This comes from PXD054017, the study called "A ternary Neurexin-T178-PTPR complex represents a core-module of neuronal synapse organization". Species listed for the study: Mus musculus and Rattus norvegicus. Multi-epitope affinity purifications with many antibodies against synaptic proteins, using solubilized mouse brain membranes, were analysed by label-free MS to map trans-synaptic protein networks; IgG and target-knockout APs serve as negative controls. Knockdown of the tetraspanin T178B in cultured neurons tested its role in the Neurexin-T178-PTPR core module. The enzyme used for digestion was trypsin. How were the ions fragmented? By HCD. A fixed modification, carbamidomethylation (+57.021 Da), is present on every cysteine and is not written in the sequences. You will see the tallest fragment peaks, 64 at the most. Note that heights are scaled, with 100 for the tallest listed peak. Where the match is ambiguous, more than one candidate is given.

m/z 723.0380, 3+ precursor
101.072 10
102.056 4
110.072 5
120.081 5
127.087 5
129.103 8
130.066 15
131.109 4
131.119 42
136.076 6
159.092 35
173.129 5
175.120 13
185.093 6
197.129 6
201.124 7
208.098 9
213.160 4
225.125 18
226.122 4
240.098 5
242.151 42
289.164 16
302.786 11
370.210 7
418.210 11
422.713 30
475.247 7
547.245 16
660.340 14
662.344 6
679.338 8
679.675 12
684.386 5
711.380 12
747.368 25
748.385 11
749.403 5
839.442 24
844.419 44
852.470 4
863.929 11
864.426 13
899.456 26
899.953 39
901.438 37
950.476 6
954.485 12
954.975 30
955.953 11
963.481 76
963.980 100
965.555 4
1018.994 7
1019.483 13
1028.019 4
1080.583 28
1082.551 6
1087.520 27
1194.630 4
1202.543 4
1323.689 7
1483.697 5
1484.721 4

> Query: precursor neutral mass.
2166.092 Da, which is the difference m/z − 1.00728 multiplied by 3.

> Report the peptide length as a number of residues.
19 residues long.

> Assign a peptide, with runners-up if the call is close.
LQQASRPAIDWGPSLEENR, probability 99%

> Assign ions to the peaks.
  963.980 y(17)²⁺ isotope
  963.481 y(17)²⁺
  844.419 y(7)
  242.151 b(2)
  899.953 y(16)²⁺ isotope
  901.438 y(8)
  159.092 Imm-W
  954.975 y(17)-NH3²⁺
  422.713 y(7)²⁺
  1080.583 b(10)
  1087.520 y(9)
  899.456 y(16)²⁺
  747.368 y(6)
  225.125 b(2)-NH3
  289.164 y(2)
  547.245 y(4)
  660.340 y(5)
  175.120 y(1)
  864.426 y(15)²⁺ isotope
  954.485 y(17)-H2O²⁺
  863.929 y(15)²⁺
  418.210 y(3)
  101.072 Imm-Q
  1018.994 y(18)-NH3²⁺
  1323.689 b(12)
  201.124 int. SL
  370.210 b(3)
  185.093 int. PS
  662.344 b(12)²⁺
  684.386 b(6)
  173.129 int. SL-CO
  852.470 b(8)
  1202.543 y(10)
  102.056 Imm-E
  965.555 b(9)